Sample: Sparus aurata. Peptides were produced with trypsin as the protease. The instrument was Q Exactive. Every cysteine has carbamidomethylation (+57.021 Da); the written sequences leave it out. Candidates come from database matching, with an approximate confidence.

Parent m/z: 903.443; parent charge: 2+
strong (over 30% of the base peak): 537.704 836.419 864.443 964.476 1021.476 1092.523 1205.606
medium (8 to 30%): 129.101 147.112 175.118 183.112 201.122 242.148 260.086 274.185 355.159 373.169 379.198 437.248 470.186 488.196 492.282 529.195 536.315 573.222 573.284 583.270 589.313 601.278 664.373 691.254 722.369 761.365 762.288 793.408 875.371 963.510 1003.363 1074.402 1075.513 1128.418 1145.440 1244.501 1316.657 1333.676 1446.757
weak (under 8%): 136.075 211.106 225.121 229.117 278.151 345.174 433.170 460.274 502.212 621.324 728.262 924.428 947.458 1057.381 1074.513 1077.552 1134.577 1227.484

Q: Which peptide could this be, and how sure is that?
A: EVSDGIIAPGYDEEALK
ID confidence: 95%

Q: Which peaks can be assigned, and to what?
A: y_1-H2O (129.10); imm. Y (136.08); y_1 (147.11); a_2 (201.12); b_2-H2O (211.11); b_2 (229.12); internal SDG (260.09); internal SDGI (373.17); internal PGYD (433.17); y_4 (460.27); b_5-H2O (470.19); b_5 (488.20); a_6 (573.28); b_6-H2O (583.27); y_5 (589.31); b_6 (601.28); internal PGYDEE (691.25); b_9-H2O (864.44); y_8 (924.43); y_9 (1021.48); y_10-H2O (1074.51); y_10 (1092.52); y_11 (1205.61)

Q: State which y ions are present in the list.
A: y1, y4, y5, y8, y9, y10 and y11.

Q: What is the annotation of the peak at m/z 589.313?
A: For m/z 589.313, the assignment is y_5: the last 5 residues (EEALK), charge 1+.

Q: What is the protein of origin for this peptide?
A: Bifunctional purine biosynthesis protein ATIC (ATIC, A0A671X2J0), residues 345 to 361.

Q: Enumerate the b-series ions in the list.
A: b2, b5 and b6.